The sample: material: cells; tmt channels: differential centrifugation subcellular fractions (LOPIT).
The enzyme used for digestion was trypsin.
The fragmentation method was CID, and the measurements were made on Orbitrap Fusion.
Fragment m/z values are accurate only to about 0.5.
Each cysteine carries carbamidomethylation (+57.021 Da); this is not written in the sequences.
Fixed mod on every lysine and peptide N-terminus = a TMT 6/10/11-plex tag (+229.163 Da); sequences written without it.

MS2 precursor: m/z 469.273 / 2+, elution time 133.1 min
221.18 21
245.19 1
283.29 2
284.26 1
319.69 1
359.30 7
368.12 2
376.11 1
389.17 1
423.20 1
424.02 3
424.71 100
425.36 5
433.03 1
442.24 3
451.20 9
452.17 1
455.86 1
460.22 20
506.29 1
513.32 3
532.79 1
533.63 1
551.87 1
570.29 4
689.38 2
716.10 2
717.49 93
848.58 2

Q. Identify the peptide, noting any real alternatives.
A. VIAGFMA 99%

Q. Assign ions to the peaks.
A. y(2) = 221.18 | b(2) = 442.24 | b(3) = 513.32 | b(4) = 570.29 | b(5) = 717.49 | b(6) = 848.58 | precursor-18(2+) = 460.22

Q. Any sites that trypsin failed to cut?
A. There are none.